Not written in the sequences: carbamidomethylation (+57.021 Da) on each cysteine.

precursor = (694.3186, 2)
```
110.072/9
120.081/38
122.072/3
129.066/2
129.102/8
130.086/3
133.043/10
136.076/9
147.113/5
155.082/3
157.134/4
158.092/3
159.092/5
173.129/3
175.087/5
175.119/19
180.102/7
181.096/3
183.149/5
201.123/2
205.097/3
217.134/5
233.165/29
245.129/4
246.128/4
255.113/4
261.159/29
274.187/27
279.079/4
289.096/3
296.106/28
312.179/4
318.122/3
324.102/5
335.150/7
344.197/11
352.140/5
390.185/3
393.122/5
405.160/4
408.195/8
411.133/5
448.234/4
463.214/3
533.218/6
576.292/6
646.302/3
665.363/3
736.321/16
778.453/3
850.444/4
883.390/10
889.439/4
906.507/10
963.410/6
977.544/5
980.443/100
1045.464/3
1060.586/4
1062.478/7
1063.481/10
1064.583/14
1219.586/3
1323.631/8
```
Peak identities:
175.119  y1
335.150  y2
448.234  y3
576.292  y4
736.321  y5
883.390  y6
980.443  y7
261.159  b2
408.195  b3
158.092  y1-NH3
318.122  y2-NH3
963.410  y7-NH3
1063.481  y8-CH4SO
344.197  b3-CH4SO
390.185  b3-H2O
233.165  a2
217.134  int PF-CO
245.129  int PF
289.096  int CQ
405.160  int PFC
533.218  int PFCQ
646.302  int PFCQI
120.081  F immonium
133.043  C(cam) immonium
Peptide: FLM(+15.99)PFCQICR 0.99
Elemental formula: C61H94N16O15S3 | Monoisotopic mass: 1386.6247 Da | Matched intensity: 58% | Precursor neutral mass: 1386.623 Da

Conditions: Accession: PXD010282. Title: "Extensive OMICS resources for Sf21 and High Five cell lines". The study covers Spodoptera frugiperda and Trichoplusia ni. Experimental condition: strain: Sf21; material: cells; extract: tryptic peptides, high pH reversed-phase prefractionated; method: MaxQuant Andromeda peak list, HCD FTMS. Digest: trypsin. The peak lists were processed by MaxQuant, which moves fragments of known charge to their 1+ m/z.